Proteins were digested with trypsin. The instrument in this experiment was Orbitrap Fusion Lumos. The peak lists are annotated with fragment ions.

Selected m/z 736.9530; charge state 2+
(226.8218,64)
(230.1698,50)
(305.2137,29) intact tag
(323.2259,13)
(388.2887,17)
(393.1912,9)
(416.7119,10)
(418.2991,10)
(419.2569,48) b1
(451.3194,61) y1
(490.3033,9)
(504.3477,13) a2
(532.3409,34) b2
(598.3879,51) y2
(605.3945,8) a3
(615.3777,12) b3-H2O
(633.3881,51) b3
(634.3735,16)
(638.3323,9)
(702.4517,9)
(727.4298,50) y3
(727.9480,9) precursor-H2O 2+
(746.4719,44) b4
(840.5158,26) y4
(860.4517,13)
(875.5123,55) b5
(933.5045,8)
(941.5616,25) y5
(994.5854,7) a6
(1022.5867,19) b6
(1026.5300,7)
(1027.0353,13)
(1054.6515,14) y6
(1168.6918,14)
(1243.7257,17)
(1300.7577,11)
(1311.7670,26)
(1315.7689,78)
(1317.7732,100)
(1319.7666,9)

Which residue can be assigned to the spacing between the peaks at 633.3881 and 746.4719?
The two peaks differ by 113.0838; this matches leucine or isoleucine (L/I), residue mass 113.0841.

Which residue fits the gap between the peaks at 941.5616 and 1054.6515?
That is a gap of 113.0899, so it matches leucine or isoleucine (L/I) (residue mass 113.0841).

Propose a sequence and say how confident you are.
(tmtpro)-NLTIEFK(tmtpro)
Chance of being right: 99%
Other candidates: -

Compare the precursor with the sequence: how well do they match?
The calculated m/z comes out at 736.9521, for an error of +1.3 ppm.

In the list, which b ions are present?
b1, b2, b3, b4, b5 and b6.